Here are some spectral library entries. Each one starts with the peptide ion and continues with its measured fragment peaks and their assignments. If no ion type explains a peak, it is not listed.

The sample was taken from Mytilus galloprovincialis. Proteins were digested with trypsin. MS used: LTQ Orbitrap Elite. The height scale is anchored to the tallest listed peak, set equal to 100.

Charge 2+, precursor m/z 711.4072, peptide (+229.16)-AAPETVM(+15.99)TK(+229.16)
230.170 ... 100.0 <whole tag>; 273.212 ... 44.2 <a1>; 301.207 ... 79.7 <b1>; 310.140 ... 7.6 <int. PET-H2O>; 328.150 ... 14.1 <int. PET>
344.250 ... 37.0 <a2>; 372.244 ... 65.5 <b2>; 376.276 ... 50.8 <y1>; 399.187 ... 3.2 <int. APET>; 441.303 ... 3.0 <a3>
460.296 ... 7.9 <y2-NH3>; 469.298 ... 3.3 <b3>; 477.323 ... 24.6 <y2>; 560.361 ... 33.7 <y3-CH4SO>; 570.344 ... 7.7 <a4>
598.340 ... 19.0 <b4>; 624.357 ... 3.6 <y3>; 659.428 ... 12.4 <y4-CH4SO>; 671.391 ... 10.3 <a5>; 681.375 ... 5.8 <b5-H2O>
699.387 ... 25.9 <b5>; 760.477 ... 13.3 <y5-CH4SO>; 770.461 ... 48.3 <a6>; 798.456 ... 14.1 <b6>; 881.493 ... 5.4 <b7-CH4SO>
986.572 ... 43.9 <y7-CH4SO>; 1057.609 ... 12.7 <y8-CH4SO>
ID confidence: confident

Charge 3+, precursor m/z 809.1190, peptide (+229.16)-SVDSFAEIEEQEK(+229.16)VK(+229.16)
102.055 ... 4.7 <Imm-E>; 120.081 ... 17.8 <Imm-F>; 230.170 ... 100.0 <whole tag>; 289.207 ... 11.8 <a1>; 302.136 ... 3.3 <int. VDS>
317.202 ... 21.1 <b1>; 332.125 ... 3.8 <int. DSF-H2O>; 350.136 ... 4.1 <int. DSF>; 376.275 ... 31.3 <y1>; 388.276 ... 9.2 <a2>
416.271 ... 6.3 <b2>; 416.807 ... 3.8 <y3^2+>; 475.344 ... 12.9 <y2>; 531.297 ... 46.7 <b3>; 590.335 ... 4.4 <a4>
600.318 ... 4.8 <b4-H2O>; 618.329 ... 31.5 <b4>; 737.402 ... 15.9 <a5>; 747.387 ... 4.5 <b5-H2O>; 765.397 ... 33.7 <b5>
832.601 ... 6.7 <y3>; 836.434 ... 24.2 <b6>; 937.478 ... 5.9 <a7>; 961.647 ... 8.5 <y4>; 965.477 ... 54.9 <b7>
1078.555 ... 9.3 <b8>; 1207.597 ... 6.9 <b9>; 1218.739 ... 11.9 <y6>
ID confidence: confident

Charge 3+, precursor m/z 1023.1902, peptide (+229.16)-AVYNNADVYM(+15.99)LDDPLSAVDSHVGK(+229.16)
110.070 ... 6.5 <Imm-H>; 136.076 ... 21.7 <Imm-Y>; 183.149 ... 9.6 <int. PL-CO>; 211.144 ... 4.1 <int. PL>; 225.099 ... 3.7 <int. SH>
230.170 ... 20.5 <whole tag>; 273.213 ... 5.6 <a1>; 301.207 ... 14.8 <b1>; 311.106 ... 6.6 <int. YM(+15.99)>; 372.281 ... 7.4 <a2>
376.275 ... 7.3 <y1>; 400.276 ... 22.5 <b2>; 433.297 ... 47.1 <y2>; 532.366 ... 19.7 <y3>; 563.340 ... 16.8 <b3>
669.422 ... 12.4 <y4>; 677.382 ... 21.5 <b4>; 756.458 ... 18.3 <y5>; 791.422 ... 11.0 <b5>; 834.465 ... 4.2 <a6>
862.457 ... 7.0 <b6>; 871.485 ... 16.1 <y6>; 960.461 ... 6.8 <b7-NH3>; 970.556 ... 5.1 <y7>; 977.490 ... 100.0 <b7>
1041.582 ... 5.2 <y8>; 1048.557 ... 5.5 <a8>; 1059.528 ... 4.7 <b8-NH3>; 1076.556 ... 42.2 <b8>; 1128.616 ... 9.8 <y9>
1239.614 ... 14.8 <b9>; 1338.751 ... 10.2 <y11>
ID confidence: confident